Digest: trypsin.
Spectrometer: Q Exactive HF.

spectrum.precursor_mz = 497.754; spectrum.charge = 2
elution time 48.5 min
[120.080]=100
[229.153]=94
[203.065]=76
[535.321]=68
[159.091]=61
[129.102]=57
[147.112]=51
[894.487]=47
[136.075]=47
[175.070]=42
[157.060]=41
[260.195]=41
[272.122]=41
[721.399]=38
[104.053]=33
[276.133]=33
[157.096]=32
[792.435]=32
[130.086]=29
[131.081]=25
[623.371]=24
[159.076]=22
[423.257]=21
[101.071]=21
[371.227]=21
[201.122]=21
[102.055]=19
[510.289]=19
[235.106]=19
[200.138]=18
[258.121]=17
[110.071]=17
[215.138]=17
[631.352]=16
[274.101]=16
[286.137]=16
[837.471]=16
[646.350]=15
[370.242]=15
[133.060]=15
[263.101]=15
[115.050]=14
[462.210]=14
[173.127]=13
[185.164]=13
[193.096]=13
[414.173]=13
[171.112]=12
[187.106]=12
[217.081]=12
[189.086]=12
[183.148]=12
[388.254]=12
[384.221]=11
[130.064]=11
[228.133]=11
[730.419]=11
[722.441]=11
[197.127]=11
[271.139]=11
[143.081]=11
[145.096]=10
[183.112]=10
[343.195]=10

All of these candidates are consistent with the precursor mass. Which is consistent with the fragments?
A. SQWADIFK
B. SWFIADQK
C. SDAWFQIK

Best fit: C
Looking at matched b and y ions, we get 1 for A, 2 for B and 8 for C.

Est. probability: 0.99
Labelled peaks: 120.080 [imm(F)]; 203.065 [b2]; 535.321 [y4]; 159.091 [imm(W)]; 129.102 [y1-H2O]; 147.112 [y1]; 175.070 [a2]; 260.195 [y2]; 721.399 [y5]; 792.435 [y6]; 130.086 [y1-NH3]; 101.071 [imm(Q)]; 371.227 [y3-NH3]; 274.101 [b3]; 370.242 [y3-H2O]; 462.210 [internal WFQ]; 388.254 [y3]